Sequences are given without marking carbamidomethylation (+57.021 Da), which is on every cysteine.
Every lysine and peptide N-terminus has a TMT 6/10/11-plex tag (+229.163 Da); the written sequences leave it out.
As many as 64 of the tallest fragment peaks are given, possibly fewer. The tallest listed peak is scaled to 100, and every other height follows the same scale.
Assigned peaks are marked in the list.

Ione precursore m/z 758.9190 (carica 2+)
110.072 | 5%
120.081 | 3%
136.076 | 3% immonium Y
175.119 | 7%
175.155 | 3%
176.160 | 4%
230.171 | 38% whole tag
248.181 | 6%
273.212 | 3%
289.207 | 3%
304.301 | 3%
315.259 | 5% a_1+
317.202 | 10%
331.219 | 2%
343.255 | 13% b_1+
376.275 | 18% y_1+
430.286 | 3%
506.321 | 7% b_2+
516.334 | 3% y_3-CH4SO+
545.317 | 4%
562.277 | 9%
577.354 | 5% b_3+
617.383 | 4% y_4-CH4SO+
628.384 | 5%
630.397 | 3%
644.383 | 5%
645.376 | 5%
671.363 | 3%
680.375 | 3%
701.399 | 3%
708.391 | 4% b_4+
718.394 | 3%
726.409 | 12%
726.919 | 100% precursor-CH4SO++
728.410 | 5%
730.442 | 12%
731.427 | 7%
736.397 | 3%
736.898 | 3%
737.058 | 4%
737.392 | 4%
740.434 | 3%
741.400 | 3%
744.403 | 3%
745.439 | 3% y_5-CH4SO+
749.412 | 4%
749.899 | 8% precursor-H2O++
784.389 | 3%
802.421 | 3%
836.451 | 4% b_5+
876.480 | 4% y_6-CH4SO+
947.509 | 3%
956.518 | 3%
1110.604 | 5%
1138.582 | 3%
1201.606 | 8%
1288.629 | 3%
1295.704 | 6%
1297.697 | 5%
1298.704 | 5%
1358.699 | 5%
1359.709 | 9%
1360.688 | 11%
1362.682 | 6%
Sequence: LYAMQTGM(+15.99)K
Posterior probability: 0.90
Chemical formula: C61[13C]8H115N13[15N]2O18S2; Explained intensity: 48%; Organism: Rattus norvegicus

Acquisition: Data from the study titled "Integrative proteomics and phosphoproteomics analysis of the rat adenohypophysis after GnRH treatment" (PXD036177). The sample was prepared from Rattus norvegicus. The protein sample was treated with trypsin for digestion. Instrument = Q Exactive HF; fragmentation = HCD.